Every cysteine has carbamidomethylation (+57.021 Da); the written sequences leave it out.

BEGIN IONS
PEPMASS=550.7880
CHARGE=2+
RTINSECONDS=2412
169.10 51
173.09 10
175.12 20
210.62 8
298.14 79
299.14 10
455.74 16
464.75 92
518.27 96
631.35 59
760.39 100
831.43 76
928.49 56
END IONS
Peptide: ATPAELGQSAR (firm)
Molecular formula: C45H77N15O17
Theoretical neutral mass: 1099.5622 Da
Mass error: -0.7 ppm
Explained intensity: 97%
Protein match: Probable Resistance-Nodulation-Cell Division (RND) efflux membrane fusion protein (PA3677, Q9HXW3)
Location: 263-273
Precursor neutral mass: 1099.561 Da
Matched peaks: y1 at 175.12, y5 at 518.27, y6 at 631.35, y7 at 760.39, y8 at 831.43, y9 at 928.49, y9 2+ at 464.75, b2 at 173.09, y9-H2O 2+ at 455.74, int PA at 169.10, int PAE at 298.14

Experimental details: Material from Pseudomonas aeruginosa PAO1 was analysed. Sample details: material: cells; medium: M9 minimal medium; time: 16 h (mid-log phase). Digest: trypsin. Data were collected on Q Exactive.